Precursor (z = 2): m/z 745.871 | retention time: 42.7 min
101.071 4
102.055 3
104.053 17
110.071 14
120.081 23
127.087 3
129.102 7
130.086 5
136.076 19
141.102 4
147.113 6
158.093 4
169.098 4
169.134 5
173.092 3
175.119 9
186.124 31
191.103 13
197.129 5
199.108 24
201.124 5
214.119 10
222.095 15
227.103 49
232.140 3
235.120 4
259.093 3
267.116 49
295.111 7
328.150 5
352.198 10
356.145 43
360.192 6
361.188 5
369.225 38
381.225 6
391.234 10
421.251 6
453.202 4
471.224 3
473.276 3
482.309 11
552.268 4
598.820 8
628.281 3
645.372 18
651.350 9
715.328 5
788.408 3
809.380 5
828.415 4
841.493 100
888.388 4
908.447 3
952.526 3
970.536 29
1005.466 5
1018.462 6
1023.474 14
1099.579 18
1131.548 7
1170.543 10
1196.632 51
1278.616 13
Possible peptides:
1) MYPEEPVYLPPR (confident, 99%)
Mods: none; Elemental formula: C70H103N15O19S; Matched intensity: 67%; Bonds covered: 8 of 11; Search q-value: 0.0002; Stretches of unproven order: M1-Y2, P6-V7
Fragment assignments: 102.055 imm. E; 104.053 imm. M; 136.076 imm. Y; 158.093 y1-17; 169.134 PV-28 internal; 175.119 y1; 197.129 PV internal; 199.108 PE-28 internal; 227.103 PE internal; 259.093 EE internal; 267.116 a2; 295.111 b2; 352.198 y3-17; 356.145 PEE internal; 360.192 PVY internal; 369.225 y3; 421.251 y7^2; 453.202 PEEP internal; 473.276 PVYL internal; 482.309 y4; 552.268 PEEPV internal; 598.820 y10^2; 645.372 y5; 715.328 PEEPVY internal; 841.493 y7; 952.526 y8-18; 970.536 y8; 1099.579 y9; 1196.632 y10

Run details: Digestion: trypsin. Tandem mass spectra were obtained by HCD.